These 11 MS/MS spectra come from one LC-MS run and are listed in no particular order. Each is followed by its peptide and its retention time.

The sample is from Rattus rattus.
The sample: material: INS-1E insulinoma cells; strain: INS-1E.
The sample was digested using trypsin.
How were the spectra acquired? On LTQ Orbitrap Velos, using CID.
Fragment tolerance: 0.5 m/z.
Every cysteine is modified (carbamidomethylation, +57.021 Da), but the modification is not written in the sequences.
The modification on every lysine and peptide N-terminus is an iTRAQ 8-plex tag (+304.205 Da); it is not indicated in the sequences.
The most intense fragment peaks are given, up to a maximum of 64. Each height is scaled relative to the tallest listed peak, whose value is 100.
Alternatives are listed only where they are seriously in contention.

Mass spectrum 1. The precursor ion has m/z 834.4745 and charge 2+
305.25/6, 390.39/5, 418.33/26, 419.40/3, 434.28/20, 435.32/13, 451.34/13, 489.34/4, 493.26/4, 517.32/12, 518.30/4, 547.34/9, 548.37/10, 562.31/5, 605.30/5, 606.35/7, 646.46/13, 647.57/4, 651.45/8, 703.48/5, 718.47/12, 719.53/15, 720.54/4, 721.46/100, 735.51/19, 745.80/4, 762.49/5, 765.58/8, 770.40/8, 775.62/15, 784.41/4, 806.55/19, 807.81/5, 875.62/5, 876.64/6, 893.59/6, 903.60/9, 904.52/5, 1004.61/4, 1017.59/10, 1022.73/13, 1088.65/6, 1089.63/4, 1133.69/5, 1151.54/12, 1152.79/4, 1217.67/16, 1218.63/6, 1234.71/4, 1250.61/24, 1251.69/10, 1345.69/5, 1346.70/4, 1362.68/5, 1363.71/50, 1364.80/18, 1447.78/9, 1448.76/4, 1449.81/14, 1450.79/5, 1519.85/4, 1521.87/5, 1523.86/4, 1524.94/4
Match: LVEEQNAEK (very high, 99%)
Fragment ions: 390.39 is a(1)+, 418.33 is b(1)+, 419.40 is b(1)+ isotope, 434.28 is y(1)-NH3+, 451.34 is y(1)+, 489.34 is a(2)+, 517.32 is b(2)+, 518.30 is b(2)+ isotope, 562.31 is y(2)-H2O+, 646.46 is b(3)+, 647.57 is b(3)+ isotope, 651.45 is y(3)+, 765.58 is y(4)+, 775.62 is b(4)+, 876.64 is y(5)-NH3+, 893.59 is y(5)+, 903.60 is b(5)+, 904.52 is b(5)+ isotope, 1004.61 is y(6)-H2O+, 1017.59 is b(6)+, 1022.73 is y(6)+, 1088.65 is b(7)+, 1089.63 is b(7)+ isotope, 1133.69 is y(7)-H2O+, 1151.54 is y(7)+, 1217.67 is b(8)+, 1218.63 is b(8)+ isotope, 1250.61 is y(8)+, 1251.69 is y(8)+ isotope
Retention time: 34.1 min

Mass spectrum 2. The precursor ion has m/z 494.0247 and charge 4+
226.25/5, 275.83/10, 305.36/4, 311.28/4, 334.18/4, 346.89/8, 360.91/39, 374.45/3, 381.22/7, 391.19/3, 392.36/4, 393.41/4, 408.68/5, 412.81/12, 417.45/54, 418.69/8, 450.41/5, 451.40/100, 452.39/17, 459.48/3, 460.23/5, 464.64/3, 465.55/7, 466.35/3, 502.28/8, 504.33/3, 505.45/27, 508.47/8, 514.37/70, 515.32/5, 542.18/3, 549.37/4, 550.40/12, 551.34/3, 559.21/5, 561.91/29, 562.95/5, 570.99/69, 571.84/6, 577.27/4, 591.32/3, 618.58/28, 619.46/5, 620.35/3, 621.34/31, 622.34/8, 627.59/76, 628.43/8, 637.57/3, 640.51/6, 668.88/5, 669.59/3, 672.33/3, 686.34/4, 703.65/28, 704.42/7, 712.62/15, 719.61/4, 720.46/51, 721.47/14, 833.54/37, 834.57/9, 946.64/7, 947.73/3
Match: SDNVLLGM(ox)EGSVK (very high, 99%)
Fragment ions: 226.25 is y(1)++, 275.83 is y(2)++, 360.91 is b(4)++, 392.36 is b(1)+, 417.45 is b(5)++, 451.40 is y(1)+, 452.39 is y(1)+ isotope, 505.45 is y(7)-H2O++, 514.37 is y(7)++, 550.40 is y(2)+, 551.34 is y(2)+ isotope, 561.91 is y(8)-H2O++, 570.99 is y(8)++, 618.58 is y(9)-H2O++, 621.34 is b(3)+, 622.34 is b(3)+ isotope, 627.59 is y(9)++, 637.57 is y(3)+, 640.51 is b(9)++, 703.65 is b(11)-H2O++, 712.62 is b(11)++, 720.46 is b(4)+, 721.47 is b(4)+ isotope, 833.54 is b(5)+, 834.57 is b(5)+ isotope, 946.64 is b(6)+, 947.73 is b(6)+ isotope
Retention time: 53.1 min

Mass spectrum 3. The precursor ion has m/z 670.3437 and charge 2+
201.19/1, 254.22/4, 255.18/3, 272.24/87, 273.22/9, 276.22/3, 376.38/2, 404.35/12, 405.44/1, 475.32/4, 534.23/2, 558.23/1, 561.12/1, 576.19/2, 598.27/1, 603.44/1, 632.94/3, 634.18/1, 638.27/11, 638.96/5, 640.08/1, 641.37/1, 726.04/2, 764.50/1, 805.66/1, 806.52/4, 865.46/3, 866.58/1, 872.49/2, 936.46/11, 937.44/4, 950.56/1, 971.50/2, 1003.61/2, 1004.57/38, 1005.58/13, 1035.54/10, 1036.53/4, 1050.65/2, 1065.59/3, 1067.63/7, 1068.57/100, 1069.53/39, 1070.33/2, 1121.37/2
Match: VATTEM(ox)DPR (very high, 99%)
Fragment ions: 254.22 is y(2)-H2O+, 272.24 is y(2)+, 404.35 is b(1)+, 405.44 is b(1)+ isotope, 475.32 is b(2)+, 806.52 is b(5)+, 865.46 is y(7)+, 866.58 is y(7)+ isotope, 936.46 is y(8)+, 937.44 is y(8)+ isotope, 1068.57 is b(7)+, 1069.53 is b(7)+ isotope
Retention time: 12.3 min

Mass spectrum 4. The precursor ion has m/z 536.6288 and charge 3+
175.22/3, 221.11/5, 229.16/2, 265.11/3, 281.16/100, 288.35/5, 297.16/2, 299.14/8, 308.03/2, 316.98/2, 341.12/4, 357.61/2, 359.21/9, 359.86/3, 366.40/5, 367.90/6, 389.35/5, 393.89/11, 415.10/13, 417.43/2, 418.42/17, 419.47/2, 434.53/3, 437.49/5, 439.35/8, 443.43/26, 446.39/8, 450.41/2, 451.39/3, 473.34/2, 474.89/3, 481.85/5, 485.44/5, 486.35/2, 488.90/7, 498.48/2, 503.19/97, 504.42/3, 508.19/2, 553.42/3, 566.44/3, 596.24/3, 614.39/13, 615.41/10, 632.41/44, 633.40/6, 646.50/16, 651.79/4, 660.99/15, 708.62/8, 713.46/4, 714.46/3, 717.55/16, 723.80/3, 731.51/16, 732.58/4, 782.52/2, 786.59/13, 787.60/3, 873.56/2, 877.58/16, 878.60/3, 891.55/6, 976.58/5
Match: LIDACVENTLR (very high, 99%)
Fragment ions: 175.22 is y(1)+, 288.35 is y(2)+, 366.40 is y(6)++, 389.35 is y(3)+, 418.42 is b(1)+, 419.47 is b(1)+ isotope, 439.35 is b(5)++, 446.39 is y(7)++, 481.85 is y(8)++, 485.44 is y(4)-H2O+, 488.90 is b(6)++, 503.19 is y(4)+, 553.42 is b(7)++, 614.39 is y(5)-H2O+, 632.41 is y(5)+, 633.40 is y(5)+ isotope, 646.50 is b(3)+, 660.99 is b(9)++, 713.46 is y(6)-H2O+, 717.55 is b(4)+, 731.51 is y(6)+, 732.58 is y(6)+ isotope, 877.58 is b(5)+, 878.60 is b(5)+ isotope, 891.55 is y(7)+, 976.58 is b(6)+
Retention time: 67.4 min

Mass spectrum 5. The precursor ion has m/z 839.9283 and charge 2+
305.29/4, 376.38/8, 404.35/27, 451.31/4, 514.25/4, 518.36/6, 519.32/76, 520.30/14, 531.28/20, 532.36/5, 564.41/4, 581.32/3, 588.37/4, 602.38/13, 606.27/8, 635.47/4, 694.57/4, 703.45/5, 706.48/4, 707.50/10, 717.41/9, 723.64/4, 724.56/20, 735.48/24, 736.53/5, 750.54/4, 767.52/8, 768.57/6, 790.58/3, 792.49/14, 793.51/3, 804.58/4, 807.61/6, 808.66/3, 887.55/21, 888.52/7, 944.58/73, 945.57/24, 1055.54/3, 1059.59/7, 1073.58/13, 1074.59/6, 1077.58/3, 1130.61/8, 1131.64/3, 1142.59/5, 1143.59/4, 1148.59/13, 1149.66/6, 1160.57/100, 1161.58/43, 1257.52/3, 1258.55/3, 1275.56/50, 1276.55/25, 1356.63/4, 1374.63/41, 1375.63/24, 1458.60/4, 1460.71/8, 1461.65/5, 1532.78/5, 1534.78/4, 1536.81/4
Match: VDSEGPSTAPSATR (very high, 99%)
Fragment ions: 376.38 is a(1)+, 404.35 is b(1)+, 514.25 is y(5)-NH3+, 519.32 is b(2)+, 520.30 is b(2)+ isotope, 531.28 is y(5)+, 532.36 is y(5)+ isotope, 588.37 is b(3)-H2O+, 602.38 is y(6)+, 606.27 is b(3)+, 703.45 is y(7)+, 707.50 is a(4)+, 717.41 is b(4)-H2O+, 735.48 is b(4)+, 736.53 is b(4)+ isotope, 790.58 is y(8)+, 792.49 is b(5)+, 793.51 is b(5)+ isotope, 887.55 is y(9)+, 888.52 is y(9)+ isotope, 944.58 is y(10)+, 945.57 is y(10)+ isotope, 1055.54 is y(11)-H2O+, 1059.59 is b(8)-H2O+, 1073.58 is y(11)+, 1074.59 is y(11)+ isotope, 1077.58 is b(8)+, 1130.61 is b(9)-H2O+, 1142.59 is y(12)-H2O+, 1148.59 is b(9)+, 1149.66 is b(9)+ isotope, 1160.57 is y(12)+, 1161.58 is y(12)+ isotope, 1257.52 is y(13)-H2O+, 1275.56 is y(13)+, 1276.55 is y(13)+ isotope
Retention time: 13.6 min

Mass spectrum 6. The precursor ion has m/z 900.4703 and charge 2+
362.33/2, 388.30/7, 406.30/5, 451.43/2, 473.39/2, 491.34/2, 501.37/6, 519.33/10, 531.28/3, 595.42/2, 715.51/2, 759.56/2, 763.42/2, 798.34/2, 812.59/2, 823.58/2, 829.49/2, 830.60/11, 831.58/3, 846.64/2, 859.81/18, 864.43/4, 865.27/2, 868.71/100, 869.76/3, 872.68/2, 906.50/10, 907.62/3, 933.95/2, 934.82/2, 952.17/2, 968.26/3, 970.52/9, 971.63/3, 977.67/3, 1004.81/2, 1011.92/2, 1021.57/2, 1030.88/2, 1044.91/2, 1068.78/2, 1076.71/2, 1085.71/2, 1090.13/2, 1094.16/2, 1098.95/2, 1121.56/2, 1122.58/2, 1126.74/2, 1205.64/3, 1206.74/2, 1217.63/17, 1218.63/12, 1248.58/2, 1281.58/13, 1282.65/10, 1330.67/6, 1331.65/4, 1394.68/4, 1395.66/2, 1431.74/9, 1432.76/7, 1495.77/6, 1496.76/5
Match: TLPVDFVECLM(ox)R (very high, 99%)
Fragment ions: 406.30 is b(1)+, 491.34 is a(2)+, 501.37 is b(2)-H2O+, 519.33 is b(2)+, 715.51 is b(4)+, 812.59 is b(5)-H2O+, 830.60 is b(5)+, 831.58 is b(5)+ isotope, 970.52 is y(7)+, 971.63 is y(7)+ isotope, 977.67 is b(6)+, 1205.64 is b(8)+, 1206.74 is b(8)+ isotope, 1281.58 is y(10)+, 1282.65 is y(10)+ isotope, 1394.68 is y(11)+, 1395.66 is y(11)+ isotope
Retention time: 78.3 min

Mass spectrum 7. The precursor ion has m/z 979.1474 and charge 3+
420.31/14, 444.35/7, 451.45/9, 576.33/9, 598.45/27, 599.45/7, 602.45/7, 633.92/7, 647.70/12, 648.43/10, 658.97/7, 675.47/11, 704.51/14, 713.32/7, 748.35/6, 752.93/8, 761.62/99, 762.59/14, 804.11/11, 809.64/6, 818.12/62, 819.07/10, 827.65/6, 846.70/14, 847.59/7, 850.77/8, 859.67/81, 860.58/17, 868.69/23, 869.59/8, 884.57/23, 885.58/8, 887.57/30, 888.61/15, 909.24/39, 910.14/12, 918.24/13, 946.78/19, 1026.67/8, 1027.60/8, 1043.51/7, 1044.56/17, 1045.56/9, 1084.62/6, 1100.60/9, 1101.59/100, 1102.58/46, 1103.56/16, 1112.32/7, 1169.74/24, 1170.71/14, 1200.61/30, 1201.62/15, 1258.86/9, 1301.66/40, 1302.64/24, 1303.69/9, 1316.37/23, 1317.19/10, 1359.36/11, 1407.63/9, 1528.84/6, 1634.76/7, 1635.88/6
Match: DRVPDSCCINITVGCGNDFK (very high, 99%)
Fragment ions: 420.31 is b(1)+, 444.35 is b(5)++, 451.45 is y(1)+, 576.33 is b(2)+, 598.45 is y(2)+, 599.45 is y(2)+ isotope, 675.47 is b(3)+, 704.51 is b(9)++, 713.32 is y(3)+, 761.62 is b(10)++, 818.12 is b(11)++, 827.65 is y(4)+, 859.67 is b(12)-H2O++, 868.69 is b(12)++, 884.57 is y(5)+, 885.58 is y(5)+ isotope, 887.57 is b(5)+, 888.61 is b(5)+ isotope, 909.24 is b(13)-H2O++, 918.24 is b(13)++, 946.78 is b(14)++, 1027.60 is y(6)-NH3+, 1044.56 is y(6)+, 1045.56 is y(6)+ isotope, 1084.62 is y(7)-NH3+, 1101.59 is y(7)+, 1102.58 is y(7)+ isotope, 1112.32 is b(17)++, 1169.74 is b(18)++, 1200.61 is y(8)+, 1201.62 is y(8)+ isotope, 1258.86 is y(19)++, 1301.66 is y(9)+, 1302.64 is y(9)+ isotope, 1407.63 is b(9)+, 1528.84 is y(11)+, 1634.76 is b(11)+, 1635.88 is b(11)+ isotope
Retention time: 59.7 min

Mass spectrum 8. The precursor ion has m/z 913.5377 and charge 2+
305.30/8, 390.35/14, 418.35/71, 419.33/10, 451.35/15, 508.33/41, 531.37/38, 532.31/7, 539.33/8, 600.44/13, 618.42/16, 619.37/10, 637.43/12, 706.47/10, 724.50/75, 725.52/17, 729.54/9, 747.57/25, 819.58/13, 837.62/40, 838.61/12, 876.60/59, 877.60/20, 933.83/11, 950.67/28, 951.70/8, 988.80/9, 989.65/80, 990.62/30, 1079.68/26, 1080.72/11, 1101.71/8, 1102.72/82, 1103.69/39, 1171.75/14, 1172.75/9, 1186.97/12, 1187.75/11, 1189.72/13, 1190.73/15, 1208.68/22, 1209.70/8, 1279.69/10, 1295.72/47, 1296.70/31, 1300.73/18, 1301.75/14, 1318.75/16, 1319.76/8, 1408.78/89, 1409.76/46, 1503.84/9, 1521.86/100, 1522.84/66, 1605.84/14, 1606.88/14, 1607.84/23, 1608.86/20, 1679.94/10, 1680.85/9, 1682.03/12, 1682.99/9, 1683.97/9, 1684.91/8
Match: ILSEELISEGK (very high, 99%)
Fragment ions: 390.35 is a(1)+, 418.35 is b(1)+, 451.35 is y(1)+, 508.33 is y(2)+, 531.37 is b(2)+, 532.31 is b(2)+ isotope, 600.44 is b(3)-H2O+, 618.42 is b(3)+, 637.43 is y(3)+, 706.47 is y(4)-H2O+, 724.50 is y(4)+, 725.52 is y(4)+ isotope, 729.54 is b(4)-H2O+, 747.57 is b(4)+, 819.58 is y(5)-H2O+, 837.62 is y(5)+, 838.61 is y(5)+ isotope, 876.60 is b(5)+, 877.60 is b(5)+ isotope, 950.67 is y(6)+, 951.70 is y(6)+ isotope, 989.65 is b(6)+, 990.62 is b(6)+ isotope, 1079.68 is y(7)+, 1080.72 is y(7)+ isotope, 1102.72 is b(7)+, 1103.69 is b(7)+ isotope, 1171.75 is b(8)-H2O+, 1172.75 is b(8)-H2O+ isotope, 1189.72 is b(8)+, 1190.73 is y(8)-H2O+, 1208.68 is y(8)+, 1209.70 is y(8)+ isotope, 1295.72 is y(9)+, 1296.70 is y(9)+ isotope, 1300.73 is b(9)-H2O+, 1301.75 is b(9)-H2O+ isotope, 1318.75 is b(9)+, 1319.76 is b(9)+ isotope, 1408.78 is y(10)+, 1409.76 is y(10)+ isotope
Retention time: 67.2 min

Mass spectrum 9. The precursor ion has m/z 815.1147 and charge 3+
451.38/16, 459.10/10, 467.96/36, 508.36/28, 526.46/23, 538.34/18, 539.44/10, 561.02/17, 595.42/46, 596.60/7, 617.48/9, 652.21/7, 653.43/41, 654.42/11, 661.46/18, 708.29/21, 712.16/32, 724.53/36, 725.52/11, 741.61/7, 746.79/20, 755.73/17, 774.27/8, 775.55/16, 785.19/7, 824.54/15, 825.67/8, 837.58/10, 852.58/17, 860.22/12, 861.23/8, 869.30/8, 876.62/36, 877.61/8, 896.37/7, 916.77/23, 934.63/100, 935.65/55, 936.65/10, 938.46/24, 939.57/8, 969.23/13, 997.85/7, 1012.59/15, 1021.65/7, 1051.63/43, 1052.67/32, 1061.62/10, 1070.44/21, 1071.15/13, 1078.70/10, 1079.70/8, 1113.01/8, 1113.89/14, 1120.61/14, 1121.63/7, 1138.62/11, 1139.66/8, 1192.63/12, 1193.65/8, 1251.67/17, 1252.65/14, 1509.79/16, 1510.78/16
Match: EQVYNISINGSPLADSK (very high, 99%)
Fragment ions: 451.38 is y(1)+, 467.96 is y(6)++, 526.46 is b(6)++, 538.34 is y(2)+, 617.48 is b(8)-H2O++, 653.43 is y(3)+, 654.42 is y(3)+ isotope, 661.46 is b(3)+, 712.16 is b(10)++, 724.53 is y(4)+, 725.52 is y(4)+ isotope, 755.73 is b(11)++, 824.54 is b(4)+, 825.67 is b(4)+ isotope, 837.58 is y(5)+, 896.37 is b(14)++, 934.63 is y(6)+, 935.65 is y(6)+ isotope, 938.46 is b(5)+, 939.57 is b(5)+ isotope, 1021.65 is y(7)+, 1051.63 is b(6)+, 1052.67 is b(6)+ isotope, 1061.62 is y(8)-NH3+, 1078.70 is y(8)+, 1079.70 is y(8)+ isotope, 1120.61 is b(7)-H2O+, 1138.62 is b(7)+, 1139.66 is b(7)+ isotope, 1192.63 is y(9)+, 1193.65 is y(9)+ isotope, 1251.67 is b(8)+, 1252.65 is b(8)+ isotope, 1509.79 is b(11)+, 1510.78 is b(11)+ isotope
Retention time: 64.9 min

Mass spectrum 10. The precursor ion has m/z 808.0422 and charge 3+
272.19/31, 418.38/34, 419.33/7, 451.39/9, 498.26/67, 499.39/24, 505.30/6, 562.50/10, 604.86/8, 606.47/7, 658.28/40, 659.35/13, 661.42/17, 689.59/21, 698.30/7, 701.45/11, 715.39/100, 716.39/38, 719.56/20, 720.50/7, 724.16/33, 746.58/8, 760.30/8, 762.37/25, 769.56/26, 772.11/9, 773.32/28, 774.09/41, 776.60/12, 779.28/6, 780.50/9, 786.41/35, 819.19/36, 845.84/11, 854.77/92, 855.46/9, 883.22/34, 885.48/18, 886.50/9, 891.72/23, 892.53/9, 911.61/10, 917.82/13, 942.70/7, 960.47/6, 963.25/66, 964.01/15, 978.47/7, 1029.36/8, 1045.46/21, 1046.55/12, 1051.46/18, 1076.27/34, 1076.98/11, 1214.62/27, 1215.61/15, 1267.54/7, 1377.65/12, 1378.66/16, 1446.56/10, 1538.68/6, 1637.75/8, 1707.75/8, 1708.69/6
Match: ISTLGDCYYCVAGCPEPR (very high, 99%)
Fragment ions: 272.19 is y(2)+, 418.38 is b(1)+, 419.33 is b(1)+ isotope, 498.26 is y(4)+, 499.39 is y(4)+ isotope, 505.30 is b(2)+, 604.86 is y(10)++, 606.47 is b(3)+, 658.28 is y(5)+, 659.35 is y(5)+ isotope, 689.59 is b(9)++, 698.30 is y(6)-NH3+, 701.45 is b(4)-H2O+, 715.39 is y(6)+, 716.39 is y(6)+ isotope, 719.56 is b(4)+, 720.50 is b(4)+ isotope, 760.30 is b(10)-H2O++, 769.56 is b(10)++, 776.60 is b(5)+, 786.41 is y(7)+, 819.19 is b(11)++, 854.77 is b(12)++, 883.22 is b(13)++, 885.48 is y(8)+, 886.50 is y(8)+ isotope, 963.25 is b(14)++, 1045.46 is y(9)+, 1046.55 is y(9)+ isotope, 1051.46 is b(7)+, 1076.27 is b(16)++, 1214.62 is b(8)+, 1215.61 is b(8)+ isotope, 1377.65 is b(9)+, 1707.75 is b(12)+, 1708.69 is b(12)+ isotope
Retention time: 66.6 min

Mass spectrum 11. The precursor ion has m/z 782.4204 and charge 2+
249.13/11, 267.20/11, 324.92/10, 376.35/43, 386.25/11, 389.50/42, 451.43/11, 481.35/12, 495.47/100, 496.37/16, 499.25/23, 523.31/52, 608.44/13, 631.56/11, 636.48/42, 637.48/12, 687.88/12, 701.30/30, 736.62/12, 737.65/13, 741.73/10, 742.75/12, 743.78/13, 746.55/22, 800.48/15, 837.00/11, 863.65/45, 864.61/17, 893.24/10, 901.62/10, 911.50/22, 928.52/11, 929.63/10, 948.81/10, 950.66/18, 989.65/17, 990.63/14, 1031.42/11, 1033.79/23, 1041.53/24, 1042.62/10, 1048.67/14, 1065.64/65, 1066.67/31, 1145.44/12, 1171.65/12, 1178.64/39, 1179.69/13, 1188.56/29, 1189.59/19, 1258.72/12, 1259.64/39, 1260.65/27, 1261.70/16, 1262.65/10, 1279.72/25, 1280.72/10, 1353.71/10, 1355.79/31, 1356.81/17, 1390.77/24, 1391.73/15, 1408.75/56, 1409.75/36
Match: AFIQVSDLTEH (very high, 99%)
Fragment ions: 376.35 is b(1)+, 386.25 is y(3)+, 495.47 is a(2)+, 499.25 is y(4)+, 523.31 is b(2)+, 608.44 is a(3)+, 636.48 is b(3)+, 637.48 is b(3)+ isotope, 701.30 is y(6)+, 746.55 is b(4)-H2O+, 800.48 is y(7)+, 863.65 is b(5)+, 864.61 is b(5)+ isotope, 928.52 is y(8)+, 950.66 is b(6)+, 1041.53 is y(9)+, 1042.62 is y(9)+ isotope, 1065.64 is b(7)+, 1066.67 is b(7)+ isotope, 1178.64 is b(8)+, 1179.69 is b(8)+ isotope, 1188.56 is y(10)+, 1189.59 is y(10)+ isotope, 1279.72 is b(9)+, 1280.72 is b(9)+ isotope, 1390.77 is b(10)-H2O+, 1408.75 is b(10)+, 1409.75 is b(10)+ isotope
Retention time: 67.3 min